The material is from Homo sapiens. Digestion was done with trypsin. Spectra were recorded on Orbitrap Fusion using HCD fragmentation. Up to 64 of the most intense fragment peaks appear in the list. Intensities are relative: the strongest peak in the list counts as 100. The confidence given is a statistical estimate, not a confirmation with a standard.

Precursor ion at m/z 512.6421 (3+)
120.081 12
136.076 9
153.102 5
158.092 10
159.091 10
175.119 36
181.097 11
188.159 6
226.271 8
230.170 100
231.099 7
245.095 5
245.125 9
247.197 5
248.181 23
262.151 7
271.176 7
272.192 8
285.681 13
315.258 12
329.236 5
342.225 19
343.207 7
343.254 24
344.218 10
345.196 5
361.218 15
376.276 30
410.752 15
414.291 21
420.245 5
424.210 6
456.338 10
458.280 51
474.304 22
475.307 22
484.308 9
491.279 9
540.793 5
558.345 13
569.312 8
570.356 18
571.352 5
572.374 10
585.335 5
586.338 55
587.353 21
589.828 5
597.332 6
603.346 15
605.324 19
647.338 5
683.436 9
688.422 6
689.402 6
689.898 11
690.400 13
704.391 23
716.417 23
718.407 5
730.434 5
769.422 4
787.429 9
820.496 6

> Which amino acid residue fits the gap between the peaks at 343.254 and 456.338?
That is a gap of 113.084, so it matches leucine or isoleucine (L/I) (residue mass 113.084).

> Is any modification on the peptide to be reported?
Yes, this peptide carries a TMT 6/10/11-plex tag on the N-terminus, carbamidomethylation on H7 and a TMT 6/10/11-plex tag on K8.

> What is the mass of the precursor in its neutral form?
Neutral mass: 1534.904 Da; formula: (m/z − 1.00728) × 3.

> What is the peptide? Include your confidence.
[TMT6plex]-ILMEHIH[Carbamidomethyl]K[TMT6plex], probability 90%

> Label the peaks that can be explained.
230.17 intact tag, 285.68 y2^2, 315.26 a1, 342.23 y3^2, 343.25 b1, 376.28 y1, 410.75 y4^2, 456.34 b2, 540.79 y6^2, 570.36 y2, 597.33 y7^2, 683.44 y3, 688.42 a4, 716.42 b4, 820.50 y4

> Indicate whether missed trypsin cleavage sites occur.
There are none.

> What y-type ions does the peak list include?
y1, y2, y3, y4, y6 and y7.

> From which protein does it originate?
Large ribosomal subunit protein eL19 (RPL19, P84098), residues 137 to 144.

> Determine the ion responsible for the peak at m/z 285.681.
mz=285.681; ion=y2^2; description=the last 2 residues (HK), charge 2+